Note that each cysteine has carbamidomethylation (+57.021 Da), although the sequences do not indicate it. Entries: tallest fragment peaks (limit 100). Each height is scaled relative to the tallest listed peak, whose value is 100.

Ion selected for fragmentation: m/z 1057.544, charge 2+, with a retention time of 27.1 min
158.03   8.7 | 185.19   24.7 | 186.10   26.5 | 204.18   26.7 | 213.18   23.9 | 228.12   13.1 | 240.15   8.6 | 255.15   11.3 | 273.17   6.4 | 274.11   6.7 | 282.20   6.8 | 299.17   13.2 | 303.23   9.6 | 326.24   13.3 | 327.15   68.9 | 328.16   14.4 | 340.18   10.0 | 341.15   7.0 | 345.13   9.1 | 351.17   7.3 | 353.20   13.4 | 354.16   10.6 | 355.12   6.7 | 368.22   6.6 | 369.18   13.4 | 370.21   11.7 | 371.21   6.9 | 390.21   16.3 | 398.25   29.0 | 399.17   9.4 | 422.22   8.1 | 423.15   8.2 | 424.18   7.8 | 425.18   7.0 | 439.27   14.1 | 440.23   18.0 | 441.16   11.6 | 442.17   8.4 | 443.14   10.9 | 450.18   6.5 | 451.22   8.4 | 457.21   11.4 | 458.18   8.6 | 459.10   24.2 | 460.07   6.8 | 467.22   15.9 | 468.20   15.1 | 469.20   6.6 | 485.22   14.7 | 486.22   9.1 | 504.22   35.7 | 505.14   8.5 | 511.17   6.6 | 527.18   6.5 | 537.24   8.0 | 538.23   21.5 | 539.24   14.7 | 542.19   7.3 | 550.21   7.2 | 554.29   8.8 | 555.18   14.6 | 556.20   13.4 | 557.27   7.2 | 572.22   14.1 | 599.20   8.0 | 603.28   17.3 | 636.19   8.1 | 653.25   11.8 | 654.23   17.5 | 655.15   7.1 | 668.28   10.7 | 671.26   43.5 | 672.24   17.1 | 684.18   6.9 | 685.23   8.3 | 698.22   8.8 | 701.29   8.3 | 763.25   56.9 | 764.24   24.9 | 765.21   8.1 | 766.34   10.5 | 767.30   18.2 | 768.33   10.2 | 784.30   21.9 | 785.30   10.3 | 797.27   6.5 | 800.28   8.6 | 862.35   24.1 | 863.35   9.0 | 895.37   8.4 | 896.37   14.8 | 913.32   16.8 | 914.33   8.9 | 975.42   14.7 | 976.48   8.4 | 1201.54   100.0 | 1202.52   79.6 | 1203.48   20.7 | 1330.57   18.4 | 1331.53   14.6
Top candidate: VLNASADIEPELVCVNSVGK, probability 99%
Calculated monoisotopic mass: 2113.0725 Da | Bonds covered: 16 of 19 | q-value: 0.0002 | Taxon: Drosophila melanogaster | Order not fixed by the main ion series: V1-L2, P10-E11, G19-K20
Matched peaks: 185.19 = a2, 186.10 = y2-H2O, 204.18 = y2, 213.18 = b2, 299.17 = a3, 303.23 = y3, 327.15 = b3, 390.21 = y4, 398.25 = b4, 399.17 = b4 13C, 457.21 = a5, 467.22 = b5-H2O, 485.22 = b5, 504.22 = y5, 505.14 = y5 13C, 538.23 = b6-H2O, 556.20 = b6, 603.28 = y6, 653.25 = b7-H2O, 654.23 = b7-NH3, 655.15 = b7-NH3 13C, 671.26 = b7, 672.24 = b7 13C, 763.25 = y7, 764.24 = y7 13C, 766.34 = b8-H2O, 767.30 = b8-NH3, 768.33 = b8-NH3 13C, 784.30 = b8, 785.30 = b8 13C, 862.35 = y8, 863.35 = y8 13C, 895.37 = b9-H2O, 896.37 = b9-NH3, 913.32 = b9, 914.33 = b9 13C, 975.42 = y9, 976.48 = y9 13C, 1201.54 = y11, 1202.52 = y11 13C, 1330.57 = y12, 1331.53 = y12 13C

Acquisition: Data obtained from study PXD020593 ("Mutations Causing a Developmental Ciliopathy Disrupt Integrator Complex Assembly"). The study covers Drosophila melanogaster and Homo sapiens. Digestion of the proteins employed trypsin. MS/MS acquired on Orbitrap Fusion. Fragment tolerance: 0.5 m/z.